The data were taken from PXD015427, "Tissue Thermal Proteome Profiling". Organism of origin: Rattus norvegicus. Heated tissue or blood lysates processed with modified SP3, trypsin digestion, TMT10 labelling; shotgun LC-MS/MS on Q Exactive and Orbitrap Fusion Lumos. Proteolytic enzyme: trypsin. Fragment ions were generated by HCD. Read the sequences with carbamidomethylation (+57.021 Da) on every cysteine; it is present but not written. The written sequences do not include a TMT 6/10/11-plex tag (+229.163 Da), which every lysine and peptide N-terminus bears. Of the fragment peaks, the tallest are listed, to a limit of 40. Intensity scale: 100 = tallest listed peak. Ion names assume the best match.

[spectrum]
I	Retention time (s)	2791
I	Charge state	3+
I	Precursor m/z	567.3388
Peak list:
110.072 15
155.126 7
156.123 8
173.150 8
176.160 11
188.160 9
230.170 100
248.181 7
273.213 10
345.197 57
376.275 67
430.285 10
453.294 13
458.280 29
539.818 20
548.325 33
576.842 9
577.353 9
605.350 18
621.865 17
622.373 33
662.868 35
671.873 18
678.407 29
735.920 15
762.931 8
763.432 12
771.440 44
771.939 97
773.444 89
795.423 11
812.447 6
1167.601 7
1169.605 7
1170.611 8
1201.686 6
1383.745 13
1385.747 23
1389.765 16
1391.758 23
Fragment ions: y1 +K (376.275), y3 +GD (548.325), y4++ +K (453.294), y6++ +FW(kyn) (621.865), y7++ +L (678.407), b1 +D (345.197), b2 +L (458.280), b3 +F (605.350), b4 +W(kyn) (795.423), b5++ +K (576.842), b7++ +GD (662.868), y5-NH3++ (539.818), a2 (430.285), a3 (577.353), whole tag (230.170)
Match: DLFW(kyn)KGDK (high)
Error: +1.9 ppm
Precursor neutral mass: 1698.995 Da
Order taken from the database: G6-D7